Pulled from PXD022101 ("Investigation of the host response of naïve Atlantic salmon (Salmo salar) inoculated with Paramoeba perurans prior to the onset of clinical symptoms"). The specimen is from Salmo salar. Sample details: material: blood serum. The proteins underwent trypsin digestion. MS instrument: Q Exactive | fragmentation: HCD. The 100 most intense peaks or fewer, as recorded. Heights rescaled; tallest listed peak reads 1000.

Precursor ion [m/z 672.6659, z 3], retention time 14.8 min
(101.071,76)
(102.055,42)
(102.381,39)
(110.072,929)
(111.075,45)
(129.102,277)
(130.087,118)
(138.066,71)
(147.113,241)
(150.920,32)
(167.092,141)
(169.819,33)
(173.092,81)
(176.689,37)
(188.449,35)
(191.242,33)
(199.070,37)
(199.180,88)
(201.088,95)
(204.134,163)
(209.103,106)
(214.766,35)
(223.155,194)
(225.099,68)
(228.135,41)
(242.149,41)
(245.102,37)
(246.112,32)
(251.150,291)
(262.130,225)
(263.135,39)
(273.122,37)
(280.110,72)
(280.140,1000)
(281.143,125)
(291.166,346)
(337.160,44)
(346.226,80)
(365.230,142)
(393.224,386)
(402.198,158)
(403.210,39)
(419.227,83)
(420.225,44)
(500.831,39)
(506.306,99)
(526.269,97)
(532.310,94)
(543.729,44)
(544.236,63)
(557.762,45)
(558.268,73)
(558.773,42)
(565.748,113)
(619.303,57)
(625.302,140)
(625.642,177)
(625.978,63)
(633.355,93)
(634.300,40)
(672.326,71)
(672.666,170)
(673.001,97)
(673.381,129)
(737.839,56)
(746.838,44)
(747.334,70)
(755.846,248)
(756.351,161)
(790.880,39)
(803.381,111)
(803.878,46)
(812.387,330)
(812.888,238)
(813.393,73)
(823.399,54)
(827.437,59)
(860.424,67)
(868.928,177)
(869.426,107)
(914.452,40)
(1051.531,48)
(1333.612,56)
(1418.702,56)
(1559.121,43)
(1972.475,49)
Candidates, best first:
  AAHLLGGETDHSH(cam)TLQSGK (prob. 90%)
Elemental formula: C84H134N28O30
Theoretical neutral mass: 2014.9821 Da
Precursor mass error: -3.1 ppm
Bond coverage: 12 of 18
Protein match: Fetuin B (fetub, A0A1S3KK24)
Location: 265-283
Protein's organism: Salmo salar
Precursor neutral mass: 2014.976 Da
Fragment annotation:
- 280.140: b3
- 110.072: imm(H)
- 393.224: b4
- 291.166: y3
- 812.387: y15(2+)
- 251.150: HL internal
- 129.102: y1-H2O
- 755.846: y14(2+)
- 147.113: y1
- 812.888: y15(2+) isotope
- 262.130: b3-H2O
- 223.155: HL-CO internal
- 868.928: y16(2+)
- 672.666: p(3+)
- 204.134: y2
- 756.351: y14(2+) isotope
- 402.198: y4-NH3
- 365.230: a4
- 625.302: y11-H2O(2+)
- 281.143: b3 isotope
- 130.087: y1-NH3
- 803.381: y15-H2O(2+)
- 869.426: y16(2+) isotope
- 209.103: AH internal
- 506.306: b5
- 673.001: p(3+) isotope
- 526.269: y9(2+)
- 532.310: y5
- 633.355: y6
- 419.227: y4
- 101.071: imm(Q)
- 813.393: y15(2+) 2nd isotope
- 747.334: y14-NH3(2+)
- 225.099: HS internal
- 860.424: y16-NH3(2+)
- 827.437: y7
- 1051.531: y9
- 803.878: y15-H2O(2+) isotope
- 111.075: imm(H) isotope
- 746.838: y14-H2O(2+)
- 102.055: imm(E)
- 228.135: LGG internal
- 242.149: LQ internal
- 634.300: y11(2+)
- 263.135: b3-H2O isotope